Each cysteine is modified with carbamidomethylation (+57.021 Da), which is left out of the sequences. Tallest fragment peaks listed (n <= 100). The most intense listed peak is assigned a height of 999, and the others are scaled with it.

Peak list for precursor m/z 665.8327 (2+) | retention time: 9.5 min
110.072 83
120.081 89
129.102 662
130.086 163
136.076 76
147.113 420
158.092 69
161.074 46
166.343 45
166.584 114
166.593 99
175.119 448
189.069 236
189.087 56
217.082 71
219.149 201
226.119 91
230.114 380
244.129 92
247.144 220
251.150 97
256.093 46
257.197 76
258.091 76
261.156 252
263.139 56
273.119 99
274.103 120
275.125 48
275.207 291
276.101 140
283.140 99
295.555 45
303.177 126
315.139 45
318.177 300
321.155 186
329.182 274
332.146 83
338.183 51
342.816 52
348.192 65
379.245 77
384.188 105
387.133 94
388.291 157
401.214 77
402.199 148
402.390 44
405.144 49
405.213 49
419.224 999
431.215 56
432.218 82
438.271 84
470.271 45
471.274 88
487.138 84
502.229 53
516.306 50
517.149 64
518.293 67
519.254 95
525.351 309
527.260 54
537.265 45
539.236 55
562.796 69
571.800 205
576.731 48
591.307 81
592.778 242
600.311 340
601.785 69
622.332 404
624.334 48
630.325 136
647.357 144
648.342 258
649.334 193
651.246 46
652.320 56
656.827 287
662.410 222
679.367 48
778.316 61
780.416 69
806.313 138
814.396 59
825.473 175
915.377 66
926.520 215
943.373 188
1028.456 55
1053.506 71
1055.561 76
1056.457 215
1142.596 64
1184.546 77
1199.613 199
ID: MGSETYHHLKK [0.99]
Cleavages seen: 10 of 10
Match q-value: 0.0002
Neutral mass: 1329.651 Da
Residues the ladder does not order: none
Marked peaks:
147.11,y1
275.21,y2
388.29,y3
525.35,y4
662.41,y5
825.47,y6
926.52,y7
1055.56,y8
1142.60,y9
571.80,y9++
1199.61,y10
600.31,y10++
189.07,b2
276.10,b3
405.14,b4
806.31,b7
943.37,b8
1056.46,b9
1184.55,b10
592.78,b10++
129.10,y1-H2O
130.09,y1-NH3
257.20,y2-H2O
562.80,y9-H2O++
591.31,y10-H2O++
258.09,b3-H2O
387.13,b4-H2O
651.25,b6-H2O
161.07,a2
778.32,a7
915.38,a8
1028.46,a9
656.83,precursor-H2O++
256.09,GSE-H2O internal
274.10,GSE internal
379.25,HLK internal
516.31,HHLK internal
539.24,TYHH internal
110.07,imm. H
136.08,imm. Y

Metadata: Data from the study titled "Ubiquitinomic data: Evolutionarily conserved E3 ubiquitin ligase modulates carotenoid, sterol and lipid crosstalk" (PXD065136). The origin of the sample is Phaffia rhodozyma. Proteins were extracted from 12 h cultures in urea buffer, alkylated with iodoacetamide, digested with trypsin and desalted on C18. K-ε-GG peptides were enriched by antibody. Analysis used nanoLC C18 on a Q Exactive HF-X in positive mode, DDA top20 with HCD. The sample: strain: CBS 6938; genotype: wild type; material: cells; time: 12 h culture; extract: K-ε-GG ubiquitin remnant peptide enrichment. Proteolytic enzyme: trypsin. MS/MS on Q Exactive HF-X, fragmentation by HCD.